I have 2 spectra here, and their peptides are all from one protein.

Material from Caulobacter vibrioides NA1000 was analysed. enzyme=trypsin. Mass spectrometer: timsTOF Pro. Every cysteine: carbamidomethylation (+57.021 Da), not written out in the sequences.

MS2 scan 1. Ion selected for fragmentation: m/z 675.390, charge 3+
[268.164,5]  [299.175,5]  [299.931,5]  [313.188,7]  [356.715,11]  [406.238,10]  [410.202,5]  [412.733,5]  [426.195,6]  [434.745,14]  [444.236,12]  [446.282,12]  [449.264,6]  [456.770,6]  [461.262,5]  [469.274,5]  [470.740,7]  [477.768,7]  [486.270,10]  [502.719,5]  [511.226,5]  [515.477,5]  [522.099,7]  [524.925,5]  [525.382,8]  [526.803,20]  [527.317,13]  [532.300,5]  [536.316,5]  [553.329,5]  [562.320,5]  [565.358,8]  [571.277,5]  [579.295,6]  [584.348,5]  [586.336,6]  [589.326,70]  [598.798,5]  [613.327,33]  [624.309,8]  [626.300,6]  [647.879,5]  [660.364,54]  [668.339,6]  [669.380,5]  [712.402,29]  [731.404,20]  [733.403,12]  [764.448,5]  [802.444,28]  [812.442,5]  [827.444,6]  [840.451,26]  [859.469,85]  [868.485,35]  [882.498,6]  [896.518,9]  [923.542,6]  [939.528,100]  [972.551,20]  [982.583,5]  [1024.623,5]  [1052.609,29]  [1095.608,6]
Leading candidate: KQEVGAVVGALLGAAAGSNLAK
Confidence: 0.99
Fragment annotation: int. LGAA (313.188), b_8++ (406.238), b_9++ (434.745), b_10-H2O++ (461.262), y_11-H2O++ (477.768), b_11++ (526.803), y_5 (532.300), y_6 (589.326), b_6 (613.327), y_15-H2O++ (647.879), y_7 (660.364), precursor-H2O+++ (669.380), b_7 (712.402), y_8 (731.404), y_9 (802.444), y_10 (859.469), b_9 (868.485), b_10 (939.528), y_11 (972.551), b_11 (1052.609)

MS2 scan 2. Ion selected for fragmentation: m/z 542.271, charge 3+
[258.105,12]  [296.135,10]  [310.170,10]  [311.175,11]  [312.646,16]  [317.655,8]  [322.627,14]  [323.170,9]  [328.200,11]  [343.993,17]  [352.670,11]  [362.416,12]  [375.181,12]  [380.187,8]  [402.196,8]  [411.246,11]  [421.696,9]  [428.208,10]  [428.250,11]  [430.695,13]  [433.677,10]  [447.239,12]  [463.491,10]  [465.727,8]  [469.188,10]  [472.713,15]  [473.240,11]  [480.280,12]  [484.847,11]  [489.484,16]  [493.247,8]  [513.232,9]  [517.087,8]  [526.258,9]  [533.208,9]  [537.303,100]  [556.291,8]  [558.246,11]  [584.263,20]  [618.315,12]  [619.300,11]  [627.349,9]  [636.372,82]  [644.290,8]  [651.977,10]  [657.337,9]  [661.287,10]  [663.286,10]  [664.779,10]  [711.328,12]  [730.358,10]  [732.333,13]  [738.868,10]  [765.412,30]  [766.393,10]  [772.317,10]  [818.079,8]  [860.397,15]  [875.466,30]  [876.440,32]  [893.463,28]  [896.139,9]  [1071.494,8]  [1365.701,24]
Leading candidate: MQKSDAAQEVGGIYK
Confidence: 0.99
Fragment annotation: int. KSDA (402.196), b_8-H2O++ (421.696), b_8++ (430.695), y_8++ (447.239), y_4 (480.280), y_5 (537.303), y_12++ (619.300), y_6 (636.372), b_6 (661.287), b_7 (732.333), y_14-NH3++ (738.868), y_7 (765.412), b_8 (860.397), y_8-H2O (875.466), y_8-NH3 (876.440), y_8 (893.463), b_10-NH3 (1071.494), y_13 (1365.701)

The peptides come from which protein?
SH3 domain protein (CCNA_03169, A0A0H3CAX6).

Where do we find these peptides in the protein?
KQEVGAVVGALLGAAAGSNLAK (52-73), MQKSDAAQEVGGIYK (98-112).

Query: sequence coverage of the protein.
37/194 residues (19%).